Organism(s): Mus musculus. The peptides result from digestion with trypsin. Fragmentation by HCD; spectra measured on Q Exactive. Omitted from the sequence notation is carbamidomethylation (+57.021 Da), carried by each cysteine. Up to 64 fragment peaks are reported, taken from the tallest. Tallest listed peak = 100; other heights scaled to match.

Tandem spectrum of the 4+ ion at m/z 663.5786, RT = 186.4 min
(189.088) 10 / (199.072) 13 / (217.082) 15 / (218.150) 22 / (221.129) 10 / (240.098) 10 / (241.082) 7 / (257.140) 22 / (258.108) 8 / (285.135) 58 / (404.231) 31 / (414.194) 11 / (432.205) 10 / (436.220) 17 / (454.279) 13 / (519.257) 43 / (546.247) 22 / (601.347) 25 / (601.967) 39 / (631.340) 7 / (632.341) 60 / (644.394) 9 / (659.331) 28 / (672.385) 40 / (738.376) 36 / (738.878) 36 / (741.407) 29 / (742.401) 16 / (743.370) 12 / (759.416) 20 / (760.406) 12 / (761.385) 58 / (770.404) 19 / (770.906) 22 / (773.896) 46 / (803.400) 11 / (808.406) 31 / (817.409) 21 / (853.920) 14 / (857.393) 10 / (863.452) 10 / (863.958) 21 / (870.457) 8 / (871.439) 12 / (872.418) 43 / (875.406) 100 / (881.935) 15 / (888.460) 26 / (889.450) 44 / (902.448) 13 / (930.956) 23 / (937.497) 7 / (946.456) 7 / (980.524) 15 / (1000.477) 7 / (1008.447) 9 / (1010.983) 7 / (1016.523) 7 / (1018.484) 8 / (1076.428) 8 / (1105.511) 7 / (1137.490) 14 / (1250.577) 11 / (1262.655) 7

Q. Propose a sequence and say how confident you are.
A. HFFNITDPRTVFASEQELDWAK (99%)

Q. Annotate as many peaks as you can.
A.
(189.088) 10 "int TD-CO" / (199.072) 13 "int TD-H2O" / (217.082) 15 "int TD" / (218.150) 22 "y2" / (221.129) 10 "n/a" / (240.098) 10 "int EQ-H2O" / (241.082) 7 "n/a" / (257.140) 22 "a2" / (258.108) 8 "int EQ" / (285.135) 58 "b2" / (404.231) 31 "y3" / (414.194) 11 "b3-H2O" / (432.205) 10 "b3" / (436.220) 17 "y7-H2O++" / (454.279) 13 "int PRTV" / (519.257) 43 "y4" / (546.247) 22 "b4" / (601.347) 25 "int PRTVF" / (601.967) 39 "n/a" / (631.340) 7 "a5" / (632.341) 60 "y5" / (644.394) 9 "n/a" / (659.331) 28 "b5" / (672.385) 40 "int PRTVFA" / (738.376) 36 "b12++" / (738.878) 36 "b12++ 13C" / (741.407) 29 "n/a" / (742.401) 16 "n/a" / (743.370) 12 "y6-H2O" / (759.416) 20 "n/a" / (760.406) 12 "n/a" / (761.385) 58 "y6" / (770.404) 19 "n/a" / (770.906) 22 "n/a" / (773.896) 46 "b13++" / (803.400) 11 "n/a" / (808.406) 31 "b14-H2O++" / (817.409) 21 "b14++" / (853.920) 14 "n/a" / (857.393) 10 "b7-H2O" / (863.452) 10 "n/a" / (863.958) 21 "n/a" / (870.457) 8 "n/a" / (871.439) 12 "y7-H2O" / (872.418) 43 "y7-NH3" / (875.406) 100 "b7" / (881.935) 15 "b15++" / (888.460) 26 "n/a" / (889.450) 44 "y7" / (902.448) 13 "n/a" / (930.956) 23 "n/a" / (937.497) 7 "n/a" / (946.456) 7 "y16++" / (980.524) 15 "n/a" / (1000.477) 7 "y8-H2O" / (1008.447) 9 "n/a" / (1010.983) 7 "n/a" / (1016.523) 7 "n/a" / (1018.484) 8 "y8" / (1076.428) 8 "n/a" / (1105.511) 7 "y9" / (1137.490) 14 "n/a" / (1250.577) 11 "n/a" / (1262.655) 7 "n/a"

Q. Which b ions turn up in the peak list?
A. b2, b3, b4, b5, b7, b12, b13, b14 and b15.

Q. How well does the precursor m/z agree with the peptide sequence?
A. That is an error of +1.4 ppm, since the calculated m/z is 663.5777.